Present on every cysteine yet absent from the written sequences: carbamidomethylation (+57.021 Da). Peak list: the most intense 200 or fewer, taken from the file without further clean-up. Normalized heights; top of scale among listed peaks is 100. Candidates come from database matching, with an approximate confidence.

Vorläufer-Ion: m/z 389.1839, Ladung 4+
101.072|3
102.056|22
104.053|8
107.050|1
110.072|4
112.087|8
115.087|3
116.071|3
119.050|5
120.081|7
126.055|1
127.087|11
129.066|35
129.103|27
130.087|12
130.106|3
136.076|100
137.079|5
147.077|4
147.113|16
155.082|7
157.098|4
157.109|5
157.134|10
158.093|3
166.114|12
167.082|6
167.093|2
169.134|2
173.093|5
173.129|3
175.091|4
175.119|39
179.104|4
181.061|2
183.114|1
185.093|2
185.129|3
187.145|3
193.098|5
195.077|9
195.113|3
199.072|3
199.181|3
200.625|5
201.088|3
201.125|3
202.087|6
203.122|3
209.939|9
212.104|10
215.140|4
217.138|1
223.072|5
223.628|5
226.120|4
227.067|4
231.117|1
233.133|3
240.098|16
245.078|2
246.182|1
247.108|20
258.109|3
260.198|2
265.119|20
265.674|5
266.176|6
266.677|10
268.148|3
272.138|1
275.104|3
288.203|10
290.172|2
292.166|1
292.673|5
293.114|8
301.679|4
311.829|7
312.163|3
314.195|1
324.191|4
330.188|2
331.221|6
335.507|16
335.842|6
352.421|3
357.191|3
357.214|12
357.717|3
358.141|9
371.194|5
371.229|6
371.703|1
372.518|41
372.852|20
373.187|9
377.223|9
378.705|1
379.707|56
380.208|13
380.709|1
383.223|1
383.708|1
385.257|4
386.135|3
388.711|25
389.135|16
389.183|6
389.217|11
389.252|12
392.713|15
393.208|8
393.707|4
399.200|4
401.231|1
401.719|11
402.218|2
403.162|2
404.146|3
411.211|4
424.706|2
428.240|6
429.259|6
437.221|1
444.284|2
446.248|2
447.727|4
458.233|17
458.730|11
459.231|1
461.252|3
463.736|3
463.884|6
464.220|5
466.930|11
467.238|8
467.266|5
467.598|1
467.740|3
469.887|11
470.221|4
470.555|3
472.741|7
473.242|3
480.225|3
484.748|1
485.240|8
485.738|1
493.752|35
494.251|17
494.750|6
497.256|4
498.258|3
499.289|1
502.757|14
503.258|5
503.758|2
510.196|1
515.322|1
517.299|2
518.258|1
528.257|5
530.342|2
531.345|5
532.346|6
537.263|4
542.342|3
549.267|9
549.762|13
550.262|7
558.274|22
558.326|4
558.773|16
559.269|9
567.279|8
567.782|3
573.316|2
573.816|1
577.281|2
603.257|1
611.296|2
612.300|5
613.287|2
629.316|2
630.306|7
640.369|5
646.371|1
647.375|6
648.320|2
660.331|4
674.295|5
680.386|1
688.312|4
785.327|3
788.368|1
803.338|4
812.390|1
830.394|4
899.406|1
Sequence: EQYEAMAERN(deam)RR
How sure: 99%
Alternatives: none
Backbone bonds with an ion: 9 of 11; Source protein: Keratin, type I cytoskeletal 13 (KRT13, P13646)
Marked peaks: {"101.072": "immonium Q", "102.056": "a1", "104.053": "immonium M", "112.087": "immonium R-NH3", "136.076": "immonium Y", "137.079": "immonium Y isotope", "157.109": "y1-H2O", "158.093": "y1-NH3", "166.114": "y2 2+", "175.119": "y1", "223.628": "y3 2+", "240.098": "b2-H2O", "258.109": "b2", "268.148": "y6 3+", "301.679": "y4 2+", "311.829": "y7 3+", "312.163": "y7 3+ isotope", "314.195": "y2-NH3", "331.221": "y2", "335.507": "y8 3+", "335.842": "y8 3+ isotope", "357.191": "y5-H2O 2+", "389.183": "precursor 4+", "392.713": "y6-H2O 2+", "393.208": "y6-NH3 2+", "393.707": "y6-NH3 2+ isotope", "401.719": "y6 2+", "402.218": "y6 2+ isotope", "403.162": "b3-H2O", "404.146": "b3-NH3", "428.240": "y3-H2O", "446.248": "y3", "458.233": "y7-H2O 2+", "467.238": "y7 2+", "467.740": "y7 2+ isotope", "493.752": "y8-H2O 2+", "494.251": "y8-H2O 2+ isotope", "494.750": "y8-H2O 2+ 2nd isotope", "502.757": "y8 2+", "503.258": "y8 2+ isotope", "503.758": "y8 2+ 2nd isotope", "558.274": "y9-H2O 2+", "558.773": "y9-H2O 2+ isotope", "567.279": "y9 2+", "567.782": "y9 2+ isotope"}

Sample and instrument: Sample species: Homo sapiens. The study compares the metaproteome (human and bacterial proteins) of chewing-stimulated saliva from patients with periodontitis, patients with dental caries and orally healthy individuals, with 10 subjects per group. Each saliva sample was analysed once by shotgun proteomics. Recorded for this sample: material: stimulated saliva; extract: LysC and trypsin digest; method: nano-LC C18 reversed phase, Q Exactive HF, top12 DDA HCD. Protease: trypsin. Which fragmentation method? HCD.